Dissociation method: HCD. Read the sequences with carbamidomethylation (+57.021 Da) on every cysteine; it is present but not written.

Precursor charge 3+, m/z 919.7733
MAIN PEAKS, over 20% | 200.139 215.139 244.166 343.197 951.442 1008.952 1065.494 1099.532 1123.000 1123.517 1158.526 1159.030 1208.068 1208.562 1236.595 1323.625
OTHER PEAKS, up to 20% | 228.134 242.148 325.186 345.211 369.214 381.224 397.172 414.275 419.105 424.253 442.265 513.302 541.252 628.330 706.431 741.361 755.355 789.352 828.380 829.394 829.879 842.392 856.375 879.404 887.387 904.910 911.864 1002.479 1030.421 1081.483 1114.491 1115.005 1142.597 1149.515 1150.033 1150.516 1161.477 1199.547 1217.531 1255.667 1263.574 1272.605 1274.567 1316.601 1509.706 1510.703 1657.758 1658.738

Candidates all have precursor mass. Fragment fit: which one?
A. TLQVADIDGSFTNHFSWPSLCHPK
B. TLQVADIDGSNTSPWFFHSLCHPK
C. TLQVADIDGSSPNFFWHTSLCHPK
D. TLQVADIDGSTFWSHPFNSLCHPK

D, which is TLQVADIDGSTFWSHPFNSLCHPK. Matched b and y ions per candidate: 18 for A, 16 for B, 16 for C and 22 for D.

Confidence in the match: 99%
Explained peaks:
| m/z | ion |
|---|---|
| 1159.030 | y20²⁺ isotope |
| 1099.532 | y9 |
| 343.197 | b3 |
| 1158.526 | y20²⁺ |
| 1208.562 | y21²⁺ isotope |
| 1008.952 | y17²⁺ |
| 215.139 | b2 |
| 951.442 | y16²⁺ |
| 244.166 | y2 |
| 1208.068 | y21²⁺ |
| 1123.000 | y19²⁺ |
| 1065.494 | y18²⁺ |
| 200.139 | int QV-CO |
| 1236.595 | y10 |
| 1323.625 | y11 |
| 442.265 | b4 |
| 242.148 | int LQ |
| 228.134 | int QV |
| 1510.703 | y12 isotope |
| 1509.706 | y12 |
| 541.252 | y4 |
| 1263.574 | y22-NH3²⁺ |
| 1199.547 | y21-NH3²⁺ |
| 741.361 | y6 |
| 424.253 | b4-H2O |
| 513.302 | b5 |
| 755.355 | y12²⁺ |
| 381.224 | y3 |
| 1114.491 | y19-NH3²⁺ |
| 1002.479 | y8 |
| 628.330 | b6 |
| 325.186 | b3-H2O |
| 879.404 | y14²⁺ |
| 1149.515 | y20-H2O²⁺ |